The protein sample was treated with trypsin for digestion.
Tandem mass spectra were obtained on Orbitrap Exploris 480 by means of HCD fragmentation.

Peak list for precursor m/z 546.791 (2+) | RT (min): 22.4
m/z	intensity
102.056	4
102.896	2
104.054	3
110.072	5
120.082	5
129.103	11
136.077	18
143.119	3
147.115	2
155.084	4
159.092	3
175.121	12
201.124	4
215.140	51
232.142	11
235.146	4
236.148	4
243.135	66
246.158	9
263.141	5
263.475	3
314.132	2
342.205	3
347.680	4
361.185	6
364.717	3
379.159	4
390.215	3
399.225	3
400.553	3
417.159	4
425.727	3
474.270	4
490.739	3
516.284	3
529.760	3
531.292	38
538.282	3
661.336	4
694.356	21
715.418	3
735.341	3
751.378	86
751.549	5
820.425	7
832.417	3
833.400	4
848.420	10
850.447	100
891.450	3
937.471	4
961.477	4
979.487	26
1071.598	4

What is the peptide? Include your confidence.
IEVGYGLEGR (0.99)

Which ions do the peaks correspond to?
175.121 y1, 232.142 y2, 361.185 y3, 474.270 y4, 531.292 y5, 694.356 y6, 347.680 y6^2, 751.378 y7, 850.447 y8, 425.727 y8^2, 979.487 y9, 243.135 b2, 342.205 b3, 399.225 b4, 961.477 y9-18, 215.140 a2, 538.282 parent-17^2, 102.056 imm. E, 136.077 imm. Y

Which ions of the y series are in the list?
y1, y2, y3, y4, y5, y6, y7, y8 and y9.

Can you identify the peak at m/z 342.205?
mz=342.205; ion=b3; description=the first 3 residues (IEV), charge 1+